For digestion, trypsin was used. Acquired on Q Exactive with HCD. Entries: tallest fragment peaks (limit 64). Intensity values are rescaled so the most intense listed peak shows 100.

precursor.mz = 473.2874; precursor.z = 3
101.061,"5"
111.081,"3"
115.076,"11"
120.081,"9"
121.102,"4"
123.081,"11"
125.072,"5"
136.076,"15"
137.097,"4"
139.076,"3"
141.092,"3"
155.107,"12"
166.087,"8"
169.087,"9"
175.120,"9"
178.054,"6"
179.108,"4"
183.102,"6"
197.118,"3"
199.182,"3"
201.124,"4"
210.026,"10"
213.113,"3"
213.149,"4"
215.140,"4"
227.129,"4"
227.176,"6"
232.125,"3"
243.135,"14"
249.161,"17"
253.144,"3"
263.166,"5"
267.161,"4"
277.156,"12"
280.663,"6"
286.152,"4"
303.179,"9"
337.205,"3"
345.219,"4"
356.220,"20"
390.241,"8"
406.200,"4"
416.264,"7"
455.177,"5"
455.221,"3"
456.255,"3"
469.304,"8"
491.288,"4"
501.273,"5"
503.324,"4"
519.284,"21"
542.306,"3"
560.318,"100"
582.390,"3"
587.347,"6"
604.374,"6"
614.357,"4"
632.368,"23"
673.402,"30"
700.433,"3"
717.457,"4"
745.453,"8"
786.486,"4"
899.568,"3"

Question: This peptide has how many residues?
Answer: 12 amino acid residues.

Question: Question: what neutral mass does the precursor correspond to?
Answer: Result 1416.840 Da; calc: (m/z − 1.00728) × 3.

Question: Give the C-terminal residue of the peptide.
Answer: Arginine (R).

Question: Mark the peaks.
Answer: y1 at 175.120; y2 at 303.179; y3 at 416.264; y5 at 560.318; y5++ at 280.663; y6 at 673.402; y6++ at 337.205; y7 at 786.486; y8 at 899.568; b2 at 277.156; b3 at 390.241; b4 at 519.284; b5 at 632.368; b6 at 745.453; y2-NH3 at 286.152; y4-NH3 at 456.255; y5-H2O at 542.306; b4-H2O at 501.273; b5-H2O at 614.357; a2 at 249.161; a4 at 491.288; a5 at 604.374; a6 at 717.457; internal-IL-CO at 199.182; internal-IS at 201.124; internal-LE-CO at 215.140; internal-IL at 227.176; internal-LE at 243.135; internal-ILE at 356.220; internal-ILEL at 469.304; imm. Y at 136.076

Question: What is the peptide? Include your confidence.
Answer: YILELLISGLQR
P(correct): 0.99
Lower-ranked matches: none

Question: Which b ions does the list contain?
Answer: b2, b3, b4, b5 and b6.

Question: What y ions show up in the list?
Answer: y1, y2, y3, y5, y6, y7 and y8.